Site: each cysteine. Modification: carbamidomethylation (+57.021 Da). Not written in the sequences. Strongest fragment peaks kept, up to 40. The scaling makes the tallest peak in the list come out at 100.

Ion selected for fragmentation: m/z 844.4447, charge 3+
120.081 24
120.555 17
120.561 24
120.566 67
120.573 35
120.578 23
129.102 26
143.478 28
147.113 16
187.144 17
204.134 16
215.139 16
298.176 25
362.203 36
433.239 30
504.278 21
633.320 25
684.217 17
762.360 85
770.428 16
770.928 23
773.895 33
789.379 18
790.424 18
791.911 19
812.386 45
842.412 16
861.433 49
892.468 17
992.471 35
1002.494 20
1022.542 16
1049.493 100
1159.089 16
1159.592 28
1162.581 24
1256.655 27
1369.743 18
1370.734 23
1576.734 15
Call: not identified
Measured neutral mass: 2530.312 Da

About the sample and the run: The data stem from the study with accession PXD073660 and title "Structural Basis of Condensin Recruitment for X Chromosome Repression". Source organism: Caenorhabditis elegans. The sample: treatment: BS3 cross-linking; dose: 0.5 mM BS3; extract: in-gel trypsin digest of cross-linked bands. Cleavage enzyme: trypsin. Source instrument: Orbitrap Ascend.